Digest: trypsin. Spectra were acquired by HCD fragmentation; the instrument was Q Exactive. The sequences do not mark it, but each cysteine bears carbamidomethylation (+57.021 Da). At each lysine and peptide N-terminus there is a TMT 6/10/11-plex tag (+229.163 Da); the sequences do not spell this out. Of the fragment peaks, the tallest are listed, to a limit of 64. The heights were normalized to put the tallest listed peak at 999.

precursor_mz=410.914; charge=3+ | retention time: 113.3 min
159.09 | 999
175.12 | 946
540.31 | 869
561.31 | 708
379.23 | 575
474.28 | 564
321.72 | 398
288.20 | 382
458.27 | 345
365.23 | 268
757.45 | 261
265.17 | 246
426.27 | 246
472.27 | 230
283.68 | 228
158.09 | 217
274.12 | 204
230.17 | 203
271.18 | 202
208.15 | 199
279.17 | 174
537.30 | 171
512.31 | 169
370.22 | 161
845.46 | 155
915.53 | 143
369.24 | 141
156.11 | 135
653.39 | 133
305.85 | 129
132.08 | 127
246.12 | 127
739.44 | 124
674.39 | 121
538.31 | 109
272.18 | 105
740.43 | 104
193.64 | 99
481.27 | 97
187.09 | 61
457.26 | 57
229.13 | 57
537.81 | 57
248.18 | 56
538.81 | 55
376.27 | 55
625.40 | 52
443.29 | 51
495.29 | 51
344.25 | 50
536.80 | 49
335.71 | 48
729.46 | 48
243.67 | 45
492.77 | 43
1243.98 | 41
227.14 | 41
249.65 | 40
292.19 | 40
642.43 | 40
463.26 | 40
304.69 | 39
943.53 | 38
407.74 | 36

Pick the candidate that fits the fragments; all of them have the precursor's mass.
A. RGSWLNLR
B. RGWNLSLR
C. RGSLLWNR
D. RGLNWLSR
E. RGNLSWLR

It is E, RGNLSWLR.

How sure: 99%
Labelled peaks: 158.09 is y1-NH3, 159.09 is imm W, 175.12 is y1, 193.64 is b1 2+, 229.13 is y3-NH3 2+, 230.17 is intact tag, 246.12 is int. SW-CO, 271.18 is y2-NH3, 274.12 is int. SW, 279.17 is b3 2+, 288.20 is y2, 335.71 is b4 2+, 370.22 is b5-H2O 2+, 379.23 is b5 2+, 426.27 is b2-NH3, 443.29 is b2, 457.26 is y3-NH3, 463.26 is b6-H2O 2+, 472.27 is b6 2+, 474.28 is y3, 540.31 is b3-NH3, 561.31 is y4, 653.39 is b4-NH3, 674.39 is y5, 729.46 is a5, 739.44 is b5-H2O, 740.43 is b5-NH3, 757.45 is b5, 845.46 is y7, 915.53 is a6, 943.53 is b6